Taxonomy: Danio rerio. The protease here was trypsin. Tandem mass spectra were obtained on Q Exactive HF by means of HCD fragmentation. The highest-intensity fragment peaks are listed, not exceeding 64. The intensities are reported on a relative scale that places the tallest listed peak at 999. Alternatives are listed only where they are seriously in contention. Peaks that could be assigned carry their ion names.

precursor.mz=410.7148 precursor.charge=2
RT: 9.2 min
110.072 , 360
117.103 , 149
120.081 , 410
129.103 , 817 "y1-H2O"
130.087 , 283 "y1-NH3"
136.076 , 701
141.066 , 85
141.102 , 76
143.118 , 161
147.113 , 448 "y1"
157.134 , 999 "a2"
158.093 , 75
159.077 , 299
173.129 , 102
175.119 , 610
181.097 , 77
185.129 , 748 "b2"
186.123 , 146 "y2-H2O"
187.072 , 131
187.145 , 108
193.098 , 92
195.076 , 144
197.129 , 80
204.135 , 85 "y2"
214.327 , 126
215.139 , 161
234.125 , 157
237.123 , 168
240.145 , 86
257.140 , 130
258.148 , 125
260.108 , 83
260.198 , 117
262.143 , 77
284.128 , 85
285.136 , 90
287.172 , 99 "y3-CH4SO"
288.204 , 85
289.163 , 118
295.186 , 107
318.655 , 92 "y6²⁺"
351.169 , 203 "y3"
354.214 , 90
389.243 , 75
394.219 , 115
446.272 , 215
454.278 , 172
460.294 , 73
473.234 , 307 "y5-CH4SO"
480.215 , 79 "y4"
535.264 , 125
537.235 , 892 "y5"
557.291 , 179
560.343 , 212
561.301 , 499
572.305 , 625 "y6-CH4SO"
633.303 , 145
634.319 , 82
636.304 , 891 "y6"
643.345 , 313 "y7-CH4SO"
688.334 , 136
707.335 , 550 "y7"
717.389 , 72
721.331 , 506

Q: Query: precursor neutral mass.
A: The expression (m/z − 1.00728) × 2 evaluates to 819.415 Da.

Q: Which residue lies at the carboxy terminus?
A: It is lysine (K).

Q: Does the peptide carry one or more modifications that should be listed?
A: Yes, record oxidation on M6.

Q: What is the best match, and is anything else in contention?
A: LAVGEM[Oxidation]GK
Confidence: almost certain

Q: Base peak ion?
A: That peak, m/z 157.134, is a2: the first 2 residues (LA), charge 1+, minus CO.